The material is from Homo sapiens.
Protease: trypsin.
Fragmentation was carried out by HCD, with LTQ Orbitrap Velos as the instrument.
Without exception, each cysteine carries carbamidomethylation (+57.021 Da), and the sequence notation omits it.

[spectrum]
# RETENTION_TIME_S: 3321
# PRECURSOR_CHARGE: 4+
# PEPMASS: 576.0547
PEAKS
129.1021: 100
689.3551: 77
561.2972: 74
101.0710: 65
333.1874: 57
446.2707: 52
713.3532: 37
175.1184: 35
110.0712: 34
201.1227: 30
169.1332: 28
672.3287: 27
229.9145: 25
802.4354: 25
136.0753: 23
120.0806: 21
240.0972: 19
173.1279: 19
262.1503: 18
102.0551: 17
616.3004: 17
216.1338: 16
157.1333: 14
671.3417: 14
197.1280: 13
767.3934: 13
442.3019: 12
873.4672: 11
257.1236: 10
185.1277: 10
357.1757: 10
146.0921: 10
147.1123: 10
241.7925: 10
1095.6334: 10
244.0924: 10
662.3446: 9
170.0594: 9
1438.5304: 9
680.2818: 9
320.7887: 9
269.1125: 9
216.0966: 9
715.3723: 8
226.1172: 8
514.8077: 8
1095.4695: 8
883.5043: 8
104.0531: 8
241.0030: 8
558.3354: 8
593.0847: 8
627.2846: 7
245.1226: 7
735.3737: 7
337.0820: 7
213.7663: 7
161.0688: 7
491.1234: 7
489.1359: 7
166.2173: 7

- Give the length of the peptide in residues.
  The peptide has 20 residues.

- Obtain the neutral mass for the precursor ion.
  The value is 2300.190 Da, the product of (m/z − 1.00728) and 4.

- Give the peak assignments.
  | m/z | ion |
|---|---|
| 689.3551 | y6 |
| 561.2972 | y5 |
| 101.0710 | imm Q |
| 333.1874 | y3 |
| 446.2707 | y4 |
| 175.1184 | y1 |
| 201.1227 | b2 |
| 672.3287 | y6-NH3 |
| 802.4354 | y7 |
| 173.1279 | a2 |
| 262.1503 | y2 |
| 102.0551 | imm E |
| 671.3417 | y6-H2O |
| 442.3019 | b4 |
| 357.1757 | internal LQD |
| 245.1226 | y2-NH3 |

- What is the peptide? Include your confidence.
  LSKLTKEDEQQQALQDIASR
Probability: 0.99